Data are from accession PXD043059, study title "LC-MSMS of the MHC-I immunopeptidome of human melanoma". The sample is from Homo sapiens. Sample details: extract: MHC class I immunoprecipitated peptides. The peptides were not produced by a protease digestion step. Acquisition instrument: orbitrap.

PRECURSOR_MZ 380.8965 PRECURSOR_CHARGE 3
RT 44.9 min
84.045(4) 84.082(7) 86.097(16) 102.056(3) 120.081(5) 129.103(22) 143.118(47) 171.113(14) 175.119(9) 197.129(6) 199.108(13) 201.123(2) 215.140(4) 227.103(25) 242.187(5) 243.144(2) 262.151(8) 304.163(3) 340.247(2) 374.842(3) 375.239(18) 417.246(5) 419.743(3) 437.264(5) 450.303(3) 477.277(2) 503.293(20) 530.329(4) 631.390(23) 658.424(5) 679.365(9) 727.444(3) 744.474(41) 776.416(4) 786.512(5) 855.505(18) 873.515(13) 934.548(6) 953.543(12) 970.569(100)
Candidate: AVPELKQISR
Estimated probability: 0.99
PTMs: none
Theoretical neutral mass: 1139.6663 Da
Matched intensity: 84%
Protein match: Tudor-interacting repair regulator protein (NUDT16L1, Q9BRJ7)
Position in protein: 5-14
Measured neutral mass: 1139.668 Da
Order taken from the database: A1-V2
Peak labels:
84.045(4)(immonium E-H2O) 84.082(7)(immonium K-NH3) 86.097(16)(immonium L/I) 102.056(3)(immonium E) 120.081(5)(unknown) 129.103(22)(unknown) 143.118(47)(a2) 171.113(14)(b2) 175.119(9)(y1) 197.129(6)(int VP) 199.108(13)(int PE-CO) 201.123(2)(int IS) 215.140(4)(unknown) 227.103(25)(int PE) 242.187(5)(int LK) 243.144(2)(y4-H2O++) 262.151(8)(y2) 304.163(3)(unknown) 340.247(2)(unknown) 374.842(3)(unknown) 375.239(18)(y3) 417.246(5)(unknown) 419.743(3)(unknown) 437.264(5)(y7++) 450.303(3)(unknown) 477.277(2)(y8-NH3++) 503.293(20)(y4) 530.329(4)(unknown) 631.390(23)(y5) 658.424(5)(unknown) 679.365(9)(unknown) 727.444(3)(y6-NH3) 744.474(41)(y6) 776.416(4)(unknown) 786.512(5)(unknown) 855.505(18)(y7-H2O) 873.515(13)(y7) 934.548(6)(unknown) 953.543(12)(y8-NH3) 970.569(100)(y8)